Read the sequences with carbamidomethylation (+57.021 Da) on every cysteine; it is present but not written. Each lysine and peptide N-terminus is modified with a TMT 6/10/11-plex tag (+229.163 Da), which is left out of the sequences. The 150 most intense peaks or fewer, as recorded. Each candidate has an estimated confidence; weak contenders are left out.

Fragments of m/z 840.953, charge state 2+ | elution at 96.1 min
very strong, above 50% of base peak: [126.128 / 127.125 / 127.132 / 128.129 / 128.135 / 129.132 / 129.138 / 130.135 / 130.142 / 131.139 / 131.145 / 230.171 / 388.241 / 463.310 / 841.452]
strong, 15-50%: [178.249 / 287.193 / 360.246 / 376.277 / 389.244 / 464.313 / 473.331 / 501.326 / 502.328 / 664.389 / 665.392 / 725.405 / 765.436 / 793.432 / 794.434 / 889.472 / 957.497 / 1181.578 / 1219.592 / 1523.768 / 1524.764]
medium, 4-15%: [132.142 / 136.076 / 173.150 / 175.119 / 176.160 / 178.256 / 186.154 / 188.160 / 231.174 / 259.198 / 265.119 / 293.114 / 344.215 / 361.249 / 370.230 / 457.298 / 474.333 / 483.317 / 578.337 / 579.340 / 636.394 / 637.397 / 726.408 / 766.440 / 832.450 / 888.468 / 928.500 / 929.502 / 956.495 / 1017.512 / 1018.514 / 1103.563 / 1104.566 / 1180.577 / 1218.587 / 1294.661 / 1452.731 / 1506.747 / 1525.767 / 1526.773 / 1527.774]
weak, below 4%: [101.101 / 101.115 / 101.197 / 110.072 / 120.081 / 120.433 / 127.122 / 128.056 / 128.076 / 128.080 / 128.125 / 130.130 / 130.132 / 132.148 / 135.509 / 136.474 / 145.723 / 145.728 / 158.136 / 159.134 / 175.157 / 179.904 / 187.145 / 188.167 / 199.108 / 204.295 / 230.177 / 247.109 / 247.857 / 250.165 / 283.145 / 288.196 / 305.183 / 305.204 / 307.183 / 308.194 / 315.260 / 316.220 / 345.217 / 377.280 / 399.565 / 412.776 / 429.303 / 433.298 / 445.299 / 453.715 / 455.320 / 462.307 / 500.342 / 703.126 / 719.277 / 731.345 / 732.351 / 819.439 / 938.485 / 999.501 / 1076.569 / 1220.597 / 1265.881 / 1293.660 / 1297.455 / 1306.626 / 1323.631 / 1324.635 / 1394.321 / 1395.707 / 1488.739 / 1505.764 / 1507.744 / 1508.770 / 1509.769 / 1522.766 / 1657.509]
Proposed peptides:
  GTIYEYFDSK [0.99]
Monoisotopic mass: 1679.8812 Da
Share of listed intensity explained: 78%
Cleavages seen: 9 of 9
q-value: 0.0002
Source protein: Transcriptional regulator, TetR family (Dhaf_4522, B8FWM5)
Organism: Desulfitobacterium hafniense
Precursor neutral mass: 1679.891 Da
Fragment matches: y_1 (376.277), y_2 (463.310), y_3 (578.337), y_4 (725.405), y_5 (888.468), y_6 (1017.512), y_7 (1180.577), y_8 (1293.660), b_1 (287.193), b_2 (388.241), b_3 (501.326), b_4 (664.389), b_5 (793.432), b_6 (956.495), b_7 (1103.563), b_8 (1218.587), y_2-H2O (445.299), y_6-H2O (999.501), b_2-H2O (370.230), b_3-H2O (483.317), b_6-H2O (938.485), a_1 (259.198), a_2 (360.246), a_3 (473.331), a_4 (636.394), a_5 (765.436), a_6 (928.500), internal YE-CO (265.119), internal YE (293.114), imm. F (120.081), imm. Y (136.076), intact tag (230.171), reporter (126.128), reporter (127.122), reporter (127.125), reporter (127.132), reporter (128.125), reporter (128.129), reporter (128.135), reporter (129.132), reporter (129.138), reporter (130.130), reporter (130.132), reporter (130.135), reporter (130.142), reporter (131.139), reporter (131.145), reporter 13C (132.142), reporter 13C (132.148), intact tag 13C (231.174), b_1 13C (288.196), a_2 13C (361.249), y_1 13C (377.280), b_2 13C (389.244), y_2 13C (464.313), a_3 13C (474.333), b_3 13C (502.328), y_3 13C (579.340), a_4 13C (637.397), b_4 13C (665.392), y_4 13C (726.408), a_5 13C (766.440), b_5 13C (794.434), b_6 13C (957.497), y_6 13C (1018.514)

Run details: This one is from Desulfitobacterium hafniense DCB-2. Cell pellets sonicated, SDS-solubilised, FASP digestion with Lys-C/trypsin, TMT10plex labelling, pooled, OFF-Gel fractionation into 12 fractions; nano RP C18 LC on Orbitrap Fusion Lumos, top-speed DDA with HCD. Recorded for this sample: strain: DCB-2; material: cells; extract: OFF-Gel peptide fraction; fraction: 02. The digesting enzyme was trypsin. Which instrument and fragmentation? Orbitrap Fusion Lumos and HCD.